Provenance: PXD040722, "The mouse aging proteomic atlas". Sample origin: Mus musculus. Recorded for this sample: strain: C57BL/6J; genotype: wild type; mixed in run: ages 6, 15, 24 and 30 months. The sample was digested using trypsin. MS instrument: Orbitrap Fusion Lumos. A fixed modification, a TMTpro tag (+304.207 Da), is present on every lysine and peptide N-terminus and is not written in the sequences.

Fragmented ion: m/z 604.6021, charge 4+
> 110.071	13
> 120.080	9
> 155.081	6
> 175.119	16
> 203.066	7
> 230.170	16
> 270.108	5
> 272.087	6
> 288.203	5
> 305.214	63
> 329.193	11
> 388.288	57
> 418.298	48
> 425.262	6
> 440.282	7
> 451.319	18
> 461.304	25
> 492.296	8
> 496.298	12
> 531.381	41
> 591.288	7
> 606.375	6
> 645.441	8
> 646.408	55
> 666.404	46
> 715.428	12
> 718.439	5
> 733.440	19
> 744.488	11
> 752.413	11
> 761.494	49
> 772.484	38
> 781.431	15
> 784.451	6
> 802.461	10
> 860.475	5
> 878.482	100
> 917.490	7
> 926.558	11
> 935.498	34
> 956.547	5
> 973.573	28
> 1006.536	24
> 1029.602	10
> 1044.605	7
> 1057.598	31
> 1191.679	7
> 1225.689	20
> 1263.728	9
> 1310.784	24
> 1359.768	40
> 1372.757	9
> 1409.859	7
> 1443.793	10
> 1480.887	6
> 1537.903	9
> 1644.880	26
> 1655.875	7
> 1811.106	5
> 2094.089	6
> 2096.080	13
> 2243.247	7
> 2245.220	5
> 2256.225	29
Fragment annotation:
175.119  y1
288.203  y2
425.262  y3
496.298  y4
666.404  y6
781.431  y7
878.482  y8
1310.784  y9
1409.859  y10
1480.887  y11
418.298  b1
531.381  b2
646.408  b3
733.440  b4
935.498  b6
1006.536  b7
1537.903  b9
860.475  y8-H2O
715.428  b4-H2O
802.461  b5-H2O
917.490  b6-H2O
203.066  int. DS
270.108  int. PDG
591.288  int. PDGIAH
718.439  int. DAVK
110.071  imm. H
305.214  cleaved tag
Top hit: LIDSSDAVKPDGIAHIR
Posterior probability: 0.99
Next best: none in contention
Molecular formula: C94[13C]14H181N25[15N]4O32
Theoretical neutral mass: 2414.3779 Da
Mass error: +0.6 ppm
Explained intensity: 51%
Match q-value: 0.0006
Peptide ends: one end was not made by the enzyme